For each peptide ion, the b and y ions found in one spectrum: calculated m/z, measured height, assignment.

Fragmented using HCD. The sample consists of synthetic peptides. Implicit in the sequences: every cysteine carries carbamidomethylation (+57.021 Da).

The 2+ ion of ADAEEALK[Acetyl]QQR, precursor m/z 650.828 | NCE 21
601.3416	1.00 <y4>
785.4628	0.97 <y6>
431.2361	0.85 <y3>
714.4257	0.78 <y5>
914.5054	0.75 <y7>
700.3148	0.48 <b7>
587.2308	0.44 <b6>
870.4203	0.42 <b8>
516.1936	0.37 <b5>
557.7962	0.37 <y9^2>
303.1775	0.35 <y2>
387.1510	0.31 <b4>
175.1190	0.28 <y1>
522.2776	0.21 <y8^2>
258.1085	0.20 <b3>
1043.5480	0.20 <y8>
998.4789	0.18 <b9>
1126.5375	0.16 <b10>
187.0713	0.09 <b2>
1114.5851	0.04 <y9>
457.7563	0.03 <y7^2>

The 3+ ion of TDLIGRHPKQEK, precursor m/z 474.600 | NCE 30
603.3593	1.00 <y10^2>
546.8173	0.66 <y9^2>
660.8727	0.53 <y11^2>
490.2752	0.50 <y8^2>
217.0819	0.41 <b2>
315.1845	0.35 <y5^2>
629.3617	0.17 <y5>
330.1660	0.16 <b3>
793.4315	0.15 <b7>
638.3439	0.13 <b11^2>
147.1128	0.10 <y1>
404.2140	0.07 <y3>
276.1554	0.06 <y2>
397.2194	0.06 <b7^2>
656.3726	0.06 <b6>
383.7140	0.05 <y6^2>
532.3090	0.05 <y4>
573.8226	0.03 <b10^2>
766.4206	0.02 <y6>

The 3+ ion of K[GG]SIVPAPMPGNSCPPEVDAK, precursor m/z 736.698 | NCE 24
635.7902	1.00 <y12^2>
938.5128	0.56 <b8>
710.4196	0.38 <b6>
755.3934	0.33 <y7>
1270.5732	0.25 <y12>
542.3297	0.23 <b4>
833.8818	0.20 <y16^2>
749.8369	0.16 <y14^2>
404.2398	0.12 <b7^2>
915.4241	0.07 <y8>
378.2003	0.06 <y7^2>
1002.4561	0.06 <y9>
218.1499	0.05 <y2>
443.2613	0.05 <b3>
647.3347	0.04 <b12^2>
1173.5205	0.04 <y11>
658.3406	0.03 <y6>
1453.6926	0.03 <b13>
147.1128	0.02 <y1>
333.1768	0.02 <y3>
355.7134	0.02 <b6^2>
432.2453	0.02 <y4>
701.3105	0.02 <y13^2>
1031.4902	0.02 <b19^2>
1092.5870	0.02 <b10>

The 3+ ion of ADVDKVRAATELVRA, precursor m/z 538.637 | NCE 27
664.8859	1.00 <y12^2>
714.4201	0.57 <y13^2>
607.3724	0.47 <y11^2>
543.3250	0.40 <y10^2>
187.0713	0.21 <b2>
771.9335	0.18 <y14^2>
493.7907	0.12 <y9^2>
688.3988	0.11 <y6>
458.3085	0.08 <y4>
463.7563	0.08 <b9^2>
286.1397	0.07 <b3>
401.1667	0.07 <b4>
587.3511	0.07 <y5>
392.7192	0.06 <b7^2>
578.8015	0.05 <b11^2>
345.2245	0.04 <y3>
514.2802	0.04 <b10^2>
635.3435	0.03 <b12^2>
830.4730	0.03 <y8>
428.2378	0.02 <b8^2>
684.8777	0.02 <b13^2>
344.7030	0.01 <y6^2>
926.5054	0.01 <b9>

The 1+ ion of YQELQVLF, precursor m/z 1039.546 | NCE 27
421.1718	1.00 <b3>
761.3828	0.86 <b6>
534.2559	0.71 <b4>
292.1292	0.67 <b2>
662.3144	0.64 <b5>
874.4669	0.35 <b7>
166.0863	0.14 <y1>
279.1703	0.14 <y2>
506.2973	0.09 <y4>

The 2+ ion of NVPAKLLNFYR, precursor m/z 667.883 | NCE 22
561.3269	1.00 <y9^2>
1121.6466	0.16 <y9>
214.1186	0.08 <b2>
825.4617	0.04 <y6>
712.3777	0.03 <y5>
599.2936	0.02 <y4>
610.8611	0.02 <y10^2>
623.3875	0.01 <b6>
953.5567	0.01 <y7>
1024.5939	0.01 <y8>

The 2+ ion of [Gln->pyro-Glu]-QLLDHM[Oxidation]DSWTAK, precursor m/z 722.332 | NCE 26
496.2187	1.00 <y8^2>
147.1128	0.94 <y1>
553.7322	0.80 <y9^2>
590.2933	0.75 <b5>
218.1499	0.73 <y2>
592.3090	0.64 <y5>
854.3713	0.62 <y7>
319.1976	0.56 <y3>
852.3557	0.40 <b7>
707.3359	0.37 <y6>
610.2742	0.32 <y10^2>
939.3876	0.25 <b8>
1297.5518	0.24 <b11>
991.4302	0.21 <y8>
1106.4572	0.20 <y9>
1226.5146	0.16 <b10>
737.3287	0.15 <b6>
1125.4669	0.11 <b9>
505.2769	0.10 <y4>

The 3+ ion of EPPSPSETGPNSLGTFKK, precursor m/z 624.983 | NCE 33
731.8804	1.00 <y14^2>
823.9229	0.37 <y16^2>
580.3453	0.26 <y5>
1048.5786	0.25 <y10>
775.3965	0.24 <y15^2>
1149.6262	0.19 <y11>
991.5571	0.17 <y9>
496.2822	0.11 <y9^2>
683.3541	0.11 <y13^2>
780.4614	0.11 <y7>
693.4294	0.09 <y6>
147.1128	0.08 <y1>
275.2078	0.08 <y2>
422.2762	0.07 <y3>
575.3168	0.07 <y11^2>
1365.7009	0.07 <y13>
524.7929	0.06 <y10^2>
639.8381	0.06 <y12^2>
894.5043	0.06 <y8>
1278.6688	0.06 <y12>
227.1026	0.05 <b2>
523.3239	0.04 <y4>
1462.7537	0.04 <y14>
347.2183	0.01 <y6^2>

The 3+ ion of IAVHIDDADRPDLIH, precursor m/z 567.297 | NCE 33
156.0768	1.00 <y1>
185.1284	0.26 <b2>
640.3175	0.20 <y11^2>
708.8469	0.16 <y12^2>
659.8229	0.13 <b12^2>
583.7755	0.10 <y10^2>
716.3650	0.10 <b13^2>
421.2558	0.09 <b4>
468.7485	0.09 <y8^2>
269.1608	0.06 <y2>
1166.5437	0.05 <y10>
375.7165	0.04 <y6^2>
526.2620	0.04 <y9^2>
758.3812	0.04 <y13^2>
772.9070	0.04 <b14^2>
382.2449	0.03 <y3>
534.3398	0.03 <b5>
594.3246	0.03 <y5>
1279.6277	0.03 <y11>
284.1969	0.02 <b3>
750.4257	0.02 <y6>
764.3937	0.02 <b7>
793.8997	0.02 <y14^2>
649.3668	0.01 <b6>
936.4897	0.01 <y8>
1051.5167	0.01 <y9>